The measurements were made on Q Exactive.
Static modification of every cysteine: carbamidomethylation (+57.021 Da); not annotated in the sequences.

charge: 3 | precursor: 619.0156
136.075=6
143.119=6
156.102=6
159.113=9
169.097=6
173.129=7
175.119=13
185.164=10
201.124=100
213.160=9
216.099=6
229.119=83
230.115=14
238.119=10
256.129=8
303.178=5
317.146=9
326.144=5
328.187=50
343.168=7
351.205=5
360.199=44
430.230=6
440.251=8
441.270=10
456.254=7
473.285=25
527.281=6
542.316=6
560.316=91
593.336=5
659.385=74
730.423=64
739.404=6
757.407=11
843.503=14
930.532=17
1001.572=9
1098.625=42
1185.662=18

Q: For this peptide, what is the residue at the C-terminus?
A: Arginine, symbol R.

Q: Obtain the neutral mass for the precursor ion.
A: The expression (m/z − 1.00728) × 3 evaluates to 1854.025 Da.

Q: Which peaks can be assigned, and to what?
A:
y1 +R: 175.119
y2 +Q: 303.178
y3 +G: 360.199
y4 +L: 473.285
y5 +S: 560.316
y6 +V: 659.385
y7 +A: 730.423
y8 +L: 843.503
y9 +S: 930.532
y10 +A: 1001.572
y11 +P: 1098.625
y12 +S: 1185.662
y12^2: 593.336
b2 +N[+0.9840]I: 229.119
b3 +V: 328.187
b4 +L: 441.270
b5 +T: 542.316
b7 +QS: 757.407
y3-NH3: 343.168
y4-NH3: 456.254
b7-H2O: 739.404
a2: 201.124
int. PA: 169.097
int. IV-CO: 185.164
int. IV: 213.160
int. QS: 216.099
int. TQ: 230.115
int. SPA-H2O: 238.119
int. SPA: 256.129
int. TQS: 317.146
int. LTQS: 430.230
int. PASLA: 440.251

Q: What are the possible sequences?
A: N[+0.9840]IVLTQSPASLAVSLGQR
Confidence in the match: 99%
Next best: none close